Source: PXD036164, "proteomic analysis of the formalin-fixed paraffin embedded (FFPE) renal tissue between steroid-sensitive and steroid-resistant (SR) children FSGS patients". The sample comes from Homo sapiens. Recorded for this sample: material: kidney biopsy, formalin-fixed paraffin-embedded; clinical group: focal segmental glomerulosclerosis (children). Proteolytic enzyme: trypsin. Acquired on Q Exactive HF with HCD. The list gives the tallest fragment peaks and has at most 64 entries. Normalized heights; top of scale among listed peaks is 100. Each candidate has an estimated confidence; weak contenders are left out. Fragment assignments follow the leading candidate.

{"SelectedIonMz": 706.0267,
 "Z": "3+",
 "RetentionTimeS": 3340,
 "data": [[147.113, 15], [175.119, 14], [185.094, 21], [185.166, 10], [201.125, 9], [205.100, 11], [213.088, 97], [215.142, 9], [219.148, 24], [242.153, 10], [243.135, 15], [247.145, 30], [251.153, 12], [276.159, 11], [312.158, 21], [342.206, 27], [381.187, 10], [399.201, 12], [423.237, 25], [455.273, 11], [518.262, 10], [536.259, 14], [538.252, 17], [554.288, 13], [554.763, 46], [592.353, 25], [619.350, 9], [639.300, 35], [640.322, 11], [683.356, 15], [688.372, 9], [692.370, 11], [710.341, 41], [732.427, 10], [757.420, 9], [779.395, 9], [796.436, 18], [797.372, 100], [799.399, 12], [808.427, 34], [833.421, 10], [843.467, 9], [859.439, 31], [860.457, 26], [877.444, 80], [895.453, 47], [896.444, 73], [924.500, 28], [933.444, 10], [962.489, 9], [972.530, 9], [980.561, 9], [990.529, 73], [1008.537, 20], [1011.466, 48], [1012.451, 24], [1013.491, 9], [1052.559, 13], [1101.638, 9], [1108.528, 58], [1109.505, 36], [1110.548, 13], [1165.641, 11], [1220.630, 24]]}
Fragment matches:
147.113  y1
185.094  internal-PD-CO
201.125  internal-SL
213.088  internal-PD
215.142  a2
243.135  b2
251.153  internal-LH
276.159  y2
312.158  internal-PDV
342.206  b3
538.252  y4
554.763  y10++
592.353  b5
639.300  y5
710.341  y6
797.372  y7
808.427  b7
877.444  b8-H2O
895.453  b8
896.444  y8
990.529  b9-H2O
1008.537  b9
1011.466  y9
1108.528  y10
1220.630  b11
Putative IDs:
1. (fo)-TIVLHDTSLPDVSATDFEK 0.80